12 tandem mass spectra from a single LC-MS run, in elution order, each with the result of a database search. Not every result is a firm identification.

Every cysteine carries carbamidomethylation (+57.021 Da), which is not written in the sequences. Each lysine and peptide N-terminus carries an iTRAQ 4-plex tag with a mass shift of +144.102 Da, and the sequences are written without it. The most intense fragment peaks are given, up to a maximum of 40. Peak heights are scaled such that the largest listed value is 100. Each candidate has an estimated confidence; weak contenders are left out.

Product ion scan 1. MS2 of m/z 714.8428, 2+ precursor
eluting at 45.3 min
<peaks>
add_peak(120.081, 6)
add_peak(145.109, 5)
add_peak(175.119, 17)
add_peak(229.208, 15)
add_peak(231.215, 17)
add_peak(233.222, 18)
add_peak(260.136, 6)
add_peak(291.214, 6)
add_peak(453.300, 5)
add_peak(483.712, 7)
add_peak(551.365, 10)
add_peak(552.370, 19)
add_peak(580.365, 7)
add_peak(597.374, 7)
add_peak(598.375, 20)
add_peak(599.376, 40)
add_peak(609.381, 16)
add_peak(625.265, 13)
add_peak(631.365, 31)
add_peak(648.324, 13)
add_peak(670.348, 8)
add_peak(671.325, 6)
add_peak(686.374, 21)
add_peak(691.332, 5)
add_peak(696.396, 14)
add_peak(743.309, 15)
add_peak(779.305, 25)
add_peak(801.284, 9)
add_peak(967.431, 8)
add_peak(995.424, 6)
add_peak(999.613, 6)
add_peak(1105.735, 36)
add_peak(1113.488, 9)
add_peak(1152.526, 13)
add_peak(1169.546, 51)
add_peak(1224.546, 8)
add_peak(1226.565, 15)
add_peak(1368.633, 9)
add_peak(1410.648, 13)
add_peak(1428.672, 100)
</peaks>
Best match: DQFADNHFIR plus a sodium ion in place of a proton (+21.982 Da), site not determined, outside chance
Peak identities: 120.081 -> immonium F, 145.109 -> cleaved tag, 175.119 -> y1, 260.136 -> b1, 686.374 -> y5, 743.309 -> b5, 1152.526 -> y9-17, 1169.546 -> y9, 1428.672 -> prec

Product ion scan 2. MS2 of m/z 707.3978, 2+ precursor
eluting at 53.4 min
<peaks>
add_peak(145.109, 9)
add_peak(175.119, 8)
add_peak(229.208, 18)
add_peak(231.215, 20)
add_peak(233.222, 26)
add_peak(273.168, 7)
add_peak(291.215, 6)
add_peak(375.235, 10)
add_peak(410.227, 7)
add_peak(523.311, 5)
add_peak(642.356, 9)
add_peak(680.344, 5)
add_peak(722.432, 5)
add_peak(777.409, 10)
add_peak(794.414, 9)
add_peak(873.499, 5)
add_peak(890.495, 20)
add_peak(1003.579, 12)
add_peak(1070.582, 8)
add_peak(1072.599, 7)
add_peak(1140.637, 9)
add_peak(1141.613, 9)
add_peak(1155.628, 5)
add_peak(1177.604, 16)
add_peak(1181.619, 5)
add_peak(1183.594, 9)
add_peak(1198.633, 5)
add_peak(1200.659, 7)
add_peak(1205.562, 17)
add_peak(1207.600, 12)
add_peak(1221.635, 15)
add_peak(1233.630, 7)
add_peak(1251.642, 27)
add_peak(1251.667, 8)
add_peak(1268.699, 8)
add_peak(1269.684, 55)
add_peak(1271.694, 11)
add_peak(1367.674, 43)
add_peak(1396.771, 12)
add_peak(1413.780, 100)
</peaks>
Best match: QHIISISDLSR via the M+1 peak, probable
Cleavages seen: 6 of 10
Protein's organism: Neisseria gonorrhoeae
Residues whose order the peaks leave open: S5-D8, L9-S10
Peak identities: 145.109 -> cleaved tag, 175.119 -> y1, 273.168 -> b1, 375.235 -> y3, 410.227 -> b2, 523.311 -> b3, 777.409 -> y7, 890.495 -> y8, 1003.579 -> y9, 1140.637 -> y10

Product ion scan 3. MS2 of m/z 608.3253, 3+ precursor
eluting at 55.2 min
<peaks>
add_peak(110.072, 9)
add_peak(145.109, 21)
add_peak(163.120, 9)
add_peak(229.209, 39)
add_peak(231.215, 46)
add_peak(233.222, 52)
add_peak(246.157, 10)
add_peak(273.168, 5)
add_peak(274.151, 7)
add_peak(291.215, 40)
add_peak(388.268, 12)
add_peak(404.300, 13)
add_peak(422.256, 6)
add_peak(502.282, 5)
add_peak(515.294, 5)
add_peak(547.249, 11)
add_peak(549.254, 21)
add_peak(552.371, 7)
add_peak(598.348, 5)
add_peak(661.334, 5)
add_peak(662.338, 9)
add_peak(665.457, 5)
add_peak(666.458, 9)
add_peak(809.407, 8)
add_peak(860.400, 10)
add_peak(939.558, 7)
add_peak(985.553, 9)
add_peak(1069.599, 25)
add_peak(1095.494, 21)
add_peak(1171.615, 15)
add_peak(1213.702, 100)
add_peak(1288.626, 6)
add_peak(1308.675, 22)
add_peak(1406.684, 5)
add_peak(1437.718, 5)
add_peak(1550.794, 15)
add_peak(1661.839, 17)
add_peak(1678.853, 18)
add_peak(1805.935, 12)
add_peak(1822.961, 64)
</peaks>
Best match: QLEHGEVVTELMK with a sodium ion in place of a proton (+21.982 Da) (unlocalised), probable
Protein's organism: Neisseria gonorrhoeae
Peak identities: 110.072 -> immonium H, 145.109 -> cleaved tag, 273.168 -> b1, 291.215 -> y1, 422.256 -> y2, 515.294 -> b3, 985.553 -> y7, 1171.615 -> y9, 1288.626 -> b10, 1308.675 -> y10, 1437.718 -> y11, 1550.794 -> y12, 1822.961 -> prec

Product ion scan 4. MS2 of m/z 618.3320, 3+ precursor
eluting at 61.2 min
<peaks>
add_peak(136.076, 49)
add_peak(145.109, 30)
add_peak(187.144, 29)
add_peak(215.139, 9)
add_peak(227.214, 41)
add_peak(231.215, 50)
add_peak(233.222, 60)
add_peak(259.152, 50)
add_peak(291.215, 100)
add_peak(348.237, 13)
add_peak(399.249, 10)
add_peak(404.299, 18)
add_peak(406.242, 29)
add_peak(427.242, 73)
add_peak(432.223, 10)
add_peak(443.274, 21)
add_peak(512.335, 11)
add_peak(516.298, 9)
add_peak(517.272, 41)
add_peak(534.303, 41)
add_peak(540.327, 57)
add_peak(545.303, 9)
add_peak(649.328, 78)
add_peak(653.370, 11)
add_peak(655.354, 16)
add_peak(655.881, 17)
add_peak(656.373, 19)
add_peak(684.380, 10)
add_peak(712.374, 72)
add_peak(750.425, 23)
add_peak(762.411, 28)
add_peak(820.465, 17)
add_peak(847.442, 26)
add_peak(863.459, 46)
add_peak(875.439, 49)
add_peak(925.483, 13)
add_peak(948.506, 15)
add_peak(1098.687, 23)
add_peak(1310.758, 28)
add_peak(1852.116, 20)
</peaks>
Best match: NPALN(deam)GYITIDQDK via the M+2 peak, probable
Cleavages seen: 12 of 13
Protein's organism: Neisseria gonorrhoeae
Residues whose order the peaks leave open: P2-A3
Peak identities: 136.076 -> immonium Y, 145.109 -> cleaved tag, 187.144 -> internal IT-28, 215.139 -> internal IT, 259.152 -> b1, 291.215 -> y1, 399.249 -> a3, 406.242 -> y2, 427.242 -> b3, 512.335 -> a4, 517.272 -> y3-17, 534.303 -> y3, 540.327 -> b4, 649.328 -> y4, 655.354 -> b5, 684.380 -> a6, 712.374 -> b6, 762.411 -> y5, 847.442 -> a7, 863.459 -> y6, 875.439 -> b7

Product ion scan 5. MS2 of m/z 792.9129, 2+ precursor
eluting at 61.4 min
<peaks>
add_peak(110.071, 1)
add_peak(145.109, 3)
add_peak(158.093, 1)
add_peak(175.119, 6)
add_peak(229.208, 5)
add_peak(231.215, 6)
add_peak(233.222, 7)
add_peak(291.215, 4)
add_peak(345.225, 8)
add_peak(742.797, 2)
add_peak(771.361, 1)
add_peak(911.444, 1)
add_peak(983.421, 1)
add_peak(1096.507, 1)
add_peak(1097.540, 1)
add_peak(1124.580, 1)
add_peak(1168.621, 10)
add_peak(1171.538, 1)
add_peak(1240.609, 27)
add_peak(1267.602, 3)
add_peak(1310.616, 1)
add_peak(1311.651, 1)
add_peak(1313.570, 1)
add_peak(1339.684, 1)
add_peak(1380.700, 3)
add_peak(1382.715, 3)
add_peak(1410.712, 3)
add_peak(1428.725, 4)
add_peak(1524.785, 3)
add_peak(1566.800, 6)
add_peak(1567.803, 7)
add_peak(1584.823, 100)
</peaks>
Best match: LSAQNIAFNDVAR and a sodium ion in place of a proton (+21.982 Da), position not fixed by the fragments, uncertain
Peak identities: 145.109 -> cleaved tag, 158.093 -> y1-17, 175.119 -> y1, 345.225 -> b2, 1240.609 -> b10, 1310.616 -> y12-17, 1339.684 -> b11, 1382.715 -> a12, 1410.712 -> b12, 1584.823 -> prec

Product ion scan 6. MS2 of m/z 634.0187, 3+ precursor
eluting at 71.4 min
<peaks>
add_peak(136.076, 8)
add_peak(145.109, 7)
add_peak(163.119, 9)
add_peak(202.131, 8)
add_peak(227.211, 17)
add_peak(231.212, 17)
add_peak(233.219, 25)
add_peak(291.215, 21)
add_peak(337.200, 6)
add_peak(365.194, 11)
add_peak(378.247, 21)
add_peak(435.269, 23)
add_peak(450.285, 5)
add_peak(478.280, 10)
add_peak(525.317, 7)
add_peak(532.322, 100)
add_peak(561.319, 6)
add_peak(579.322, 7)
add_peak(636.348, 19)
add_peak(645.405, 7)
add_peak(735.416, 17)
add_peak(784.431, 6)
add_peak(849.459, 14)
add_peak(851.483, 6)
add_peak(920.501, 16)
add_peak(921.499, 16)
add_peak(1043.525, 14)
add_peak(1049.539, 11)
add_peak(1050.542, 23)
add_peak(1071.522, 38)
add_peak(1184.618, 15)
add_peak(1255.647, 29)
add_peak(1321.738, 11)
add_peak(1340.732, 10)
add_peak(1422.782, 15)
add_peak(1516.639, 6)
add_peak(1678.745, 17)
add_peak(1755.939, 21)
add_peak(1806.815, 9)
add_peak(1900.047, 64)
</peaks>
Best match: GYLTGVNAEIALPGSK + a sodium ion in place of a proton (+21.982 Da) (site open), probable
Peak identities: 136.076 -> immonium Y, 145.109 -> cleaved tag, 202.131 -> b1, 291.215 -> y1, 337.200 -> a2, 365.194 -> b2, 378.247 -> y2, 435.269 -> y3, 450.285 -> a3, 478.280 -> b3, 532.322 -> y4, 561.319 -> b4-18, 579.322 -> b4, 636.348 -> b5, 645.405 -> y5, 735.416 -> b6, 849.459 -> b7, 920.501 -> b8, 921.499 -> b8 isotope, 1043.525 -> a9, 1071.522 -> b9, 1255.647 -> b11, 1422.782 -> y13, 1900.047 -> prec

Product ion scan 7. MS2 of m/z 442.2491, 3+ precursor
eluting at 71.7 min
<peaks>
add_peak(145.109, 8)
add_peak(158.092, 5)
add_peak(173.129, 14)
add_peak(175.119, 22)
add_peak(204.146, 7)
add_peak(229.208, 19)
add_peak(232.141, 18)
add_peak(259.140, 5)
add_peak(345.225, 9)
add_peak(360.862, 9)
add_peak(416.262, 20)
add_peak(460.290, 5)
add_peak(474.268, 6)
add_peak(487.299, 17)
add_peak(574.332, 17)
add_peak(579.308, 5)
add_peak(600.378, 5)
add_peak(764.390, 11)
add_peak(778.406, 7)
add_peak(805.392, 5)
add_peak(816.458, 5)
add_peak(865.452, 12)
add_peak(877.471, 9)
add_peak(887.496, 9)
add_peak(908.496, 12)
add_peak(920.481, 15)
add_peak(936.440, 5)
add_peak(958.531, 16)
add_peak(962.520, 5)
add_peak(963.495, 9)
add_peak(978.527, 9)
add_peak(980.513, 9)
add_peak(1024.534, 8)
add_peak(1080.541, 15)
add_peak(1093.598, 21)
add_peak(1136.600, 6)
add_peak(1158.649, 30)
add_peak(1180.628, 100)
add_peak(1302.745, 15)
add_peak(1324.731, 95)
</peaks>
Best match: SIAALENAITR plus a sodium ion in place of a proton (+21.982 Da), site not determined, probable
Peak identities: 145.109 -> cleaved tag, 158.092 -> y1-17, 175.119 -> y1, 204.146 -> a1, 232.141 -> b1, 259.140 -> y2-17, 345.225 -> b2, 416.262 -> b3, 460.290 -> y4, 487.299 -> b4, 574.332 -> y5, 600.378 -> b5, 865.452 -> b7, 963.495 -> y9-17, 980.513 -> y9, 1093.598 -> y10, 1324.731 -> prec

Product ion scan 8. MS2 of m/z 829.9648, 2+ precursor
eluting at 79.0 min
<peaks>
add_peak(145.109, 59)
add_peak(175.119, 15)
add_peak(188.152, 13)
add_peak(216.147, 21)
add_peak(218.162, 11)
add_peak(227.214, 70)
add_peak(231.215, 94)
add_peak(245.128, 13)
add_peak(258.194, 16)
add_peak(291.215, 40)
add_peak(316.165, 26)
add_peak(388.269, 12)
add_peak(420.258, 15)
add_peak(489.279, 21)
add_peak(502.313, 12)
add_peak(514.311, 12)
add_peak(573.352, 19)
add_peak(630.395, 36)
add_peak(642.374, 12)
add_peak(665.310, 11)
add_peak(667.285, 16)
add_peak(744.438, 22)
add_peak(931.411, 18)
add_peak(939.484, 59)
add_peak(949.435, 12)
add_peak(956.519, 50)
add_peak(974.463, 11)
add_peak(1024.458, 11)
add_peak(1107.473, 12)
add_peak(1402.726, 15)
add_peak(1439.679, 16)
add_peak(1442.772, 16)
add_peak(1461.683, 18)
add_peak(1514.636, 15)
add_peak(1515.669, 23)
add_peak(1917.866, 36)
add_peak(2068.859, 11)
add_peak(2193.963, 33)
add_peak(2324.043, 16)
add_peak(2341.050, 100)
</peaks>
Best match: ALGQQIWLDNLSR via the M+1 peak, favoured
Peak identities: 145.109 -> cleaved tag, 175.119 -> y1, 188.152 -> a1, 216.147 -> b1, 245.128 -> y2-17, 489.279 -> y4, 514.311 -> b4, 642.374 -> b5, 1442.772 -> y12

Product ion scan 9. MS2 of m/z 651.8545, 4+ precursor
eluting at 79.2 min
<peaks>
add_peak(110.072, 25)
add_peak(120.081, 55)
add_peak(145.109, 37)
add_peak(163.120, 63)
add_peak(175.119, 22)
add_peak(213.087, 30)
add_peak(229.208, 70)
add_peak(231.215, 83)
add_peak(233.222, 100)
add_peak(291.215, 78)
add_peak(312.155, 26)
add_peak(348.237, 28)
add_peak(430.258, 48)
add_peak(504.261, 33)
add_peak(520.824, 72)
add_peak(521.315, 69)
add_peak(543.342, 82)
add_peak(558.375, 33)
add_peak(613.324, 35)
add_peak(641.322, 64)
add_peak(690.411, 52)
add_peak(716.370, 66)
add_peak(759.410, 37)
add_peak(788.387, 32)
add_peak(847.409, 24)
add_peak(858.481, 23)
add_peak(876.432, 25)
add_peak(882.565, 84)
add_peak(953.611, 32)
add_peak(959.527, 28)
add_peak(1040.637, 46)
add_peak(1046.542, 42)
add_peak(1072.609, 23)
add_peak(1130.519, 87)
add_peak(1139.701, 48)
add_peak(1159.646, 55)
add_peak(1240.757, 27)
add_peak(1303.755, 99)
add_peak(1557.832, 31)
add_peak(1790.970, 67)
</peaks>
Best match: VWIFIN(deam)ESDDTVSAPARPAVK, favoured or VWIFINESDDTVSAPARPAVK via the M+1 peak, outside chance
Protein's organism: Neisseria gonorrhoeae
Peak identities for the leading candidate: 120.081 -> immonium F, 145.109 -> cleaved tag, 291.215 -> y1, 430.258 -> b2, 520.824 -> y9^2+, 543.342 -> b3, 558.375 -> y4, 690.411 -> b4, 882.565 -> y7, 953.611 -> y8, 1040.637 -> y9, 1139.701 -> y10, 1240.757 -> y11, 1557.832 -> y14

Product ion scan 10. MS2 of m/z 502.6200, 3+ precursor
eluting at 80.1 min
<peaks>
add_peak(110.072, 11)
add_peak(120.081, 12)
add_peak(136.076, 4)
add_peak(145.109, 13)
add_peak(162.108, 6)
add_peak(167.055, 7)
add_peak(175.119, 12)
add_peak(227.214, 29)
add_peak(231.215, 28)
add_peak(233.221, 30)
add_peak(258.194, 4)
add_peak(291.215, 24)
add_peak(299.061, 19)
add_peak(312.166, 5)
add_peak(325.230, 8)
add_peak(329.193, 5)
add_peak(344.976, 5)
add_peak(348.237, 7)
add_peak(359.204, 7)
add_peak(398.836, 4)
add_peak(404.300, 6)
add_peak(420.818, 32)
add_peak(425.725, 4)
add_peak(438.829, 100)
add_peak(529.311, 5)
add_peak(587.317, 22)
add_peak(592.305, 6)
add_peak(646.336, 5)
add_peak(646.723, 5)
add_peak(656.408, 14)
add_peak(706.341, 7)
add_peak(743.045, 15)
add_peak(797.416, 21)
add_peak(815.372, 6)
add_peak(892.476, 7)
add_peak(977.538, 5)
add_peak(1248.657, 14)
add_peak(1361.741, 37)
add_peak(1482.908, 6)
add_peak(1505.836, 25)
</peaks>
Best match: LAAEALDITLPGR, carrying a sodium ion in place of a proton (+21.982 Da) at an undetermined site, uncertain
Peak identities: 145.109 -> cleaved tag, 175.119 -> y1, 258.194 -> b1, 312.166 -> y3-17, 329.193 -> y3, 529.311 -> b4, 656.408 -> y6, 977.538 -> y9, 1248.657 -> y12, 1505.836 -> prec

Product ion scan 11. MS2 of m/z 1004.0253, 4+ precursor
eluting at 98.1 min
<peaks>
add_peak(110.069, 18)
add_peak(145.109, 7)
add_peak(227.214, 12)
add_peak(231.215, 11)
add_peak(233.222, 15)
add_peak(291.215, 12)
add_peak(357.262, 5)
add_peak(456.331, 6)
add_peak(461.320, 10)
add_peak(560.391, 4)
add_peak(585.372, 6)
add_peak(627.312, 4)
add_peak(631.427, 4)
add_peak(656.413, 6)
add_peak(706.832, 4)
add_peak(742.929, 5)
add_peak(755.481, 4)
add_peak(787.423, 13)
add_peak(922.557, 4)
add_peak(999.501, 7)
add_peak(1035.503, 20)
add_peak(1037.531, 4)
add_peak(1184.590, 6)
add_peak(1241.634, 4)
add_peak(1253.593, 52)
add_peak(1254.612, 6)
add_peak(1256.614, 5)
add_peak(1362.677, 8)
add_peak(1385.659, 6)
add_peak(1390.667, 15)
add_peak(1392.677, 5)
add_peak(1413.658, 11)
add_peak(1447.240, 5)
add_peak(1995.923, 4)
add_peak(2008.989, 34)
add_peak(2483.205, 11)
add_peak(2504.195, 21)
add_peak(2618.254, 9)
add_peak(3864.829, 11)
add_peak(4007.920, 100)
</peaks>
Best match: VLVEAVNNHPDTVLSGALEHSGSEALGLDAGYAVGLK + a sodium ion in place of a proton (+21.982 Da) (site open), uncertain
Peak identities: 110.069 -> immonium H, 145.109 -> cleaved tag, 291.215 -> y1, 357.262 -> b2, 456.331 -> b3, 461.320 -> y3, 560.391 -> y4, 585.372 -> b4, 631.427 -> y5, 656.413 -> b5, 755.481 -> b6, 922.557 -> y8, 1184.590 -> y23^2+, 1241.634 -> b36^3+, 1447.240 -> y28^2+

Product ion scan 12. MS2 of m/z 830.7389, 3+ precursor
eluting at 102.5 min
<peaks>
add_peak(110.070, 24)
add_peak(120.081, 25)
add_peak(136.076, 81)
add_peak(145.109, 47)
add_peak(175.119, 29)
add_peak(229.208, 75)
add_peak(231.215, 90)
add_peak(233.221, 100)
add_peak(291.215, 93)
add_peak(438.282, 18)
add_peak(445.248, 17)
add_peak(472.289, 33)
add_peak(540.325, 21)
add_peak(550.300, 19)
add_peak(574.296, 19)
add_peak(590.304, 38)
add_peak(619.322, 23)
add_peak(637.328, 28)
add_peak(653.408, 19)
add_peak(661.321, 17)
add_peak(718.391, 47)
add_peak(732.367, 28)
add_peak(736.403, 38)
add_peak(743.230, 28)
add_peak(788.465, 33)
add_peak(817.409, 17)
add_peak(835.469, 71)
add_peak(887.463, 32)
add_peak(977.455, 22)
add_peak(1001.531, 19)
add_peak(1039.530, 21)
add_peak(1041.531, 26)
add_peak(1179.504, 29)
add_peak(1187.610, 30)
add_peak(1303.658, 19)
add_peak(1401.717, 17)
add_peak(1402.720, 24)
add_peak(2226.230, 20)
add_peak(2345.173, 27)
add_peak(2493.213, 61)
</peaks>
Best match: YLESVVYQALSDNMASEQAAR via the M+1 peak, probable or YLESVVYQ(deam)ALSDNMASEQAAR, outside chance
Cleavages seen: 11 of 20
Protein's organism: Neisseria gonorrhoeae
Residues whose order the peaks leave open: Y1-E3, Y7-L10, S11-D12, N13-M14, Q18-A20
Peak identities for the leading candidate: 136.076 -> immonium Y, 145.109 -> cleaved tag, 175.119 -> y1, 445.248 -> y4, 550.300 -> b3, 574.296 -> y5, 619.322 -> b4-18, 637.328 -> b4, 661.321 -> y6, 718.391 -> b5-18, 732.367 -> y7, 736.403 -> b5, 835.469 -> b6, 977.455 -> y9, 1179.504 -> y11

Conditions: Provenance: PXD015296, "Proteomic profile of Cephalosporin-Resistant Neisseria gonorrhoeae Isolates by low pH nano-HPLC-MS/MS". Material from Neisseria gonorrhoeae was analysed. Recorded for this sample: material: cells; medium: GC agar; time: 20 h growth; extract: whole-cell lysate, tryptic peptides; itraq channels: reference strain ATCC 49226 (114) and three cephalosporin-resistant clinical isolates (115, 116, 117). Proteolysis: trypsin. The peptides were measured on Q Exactive.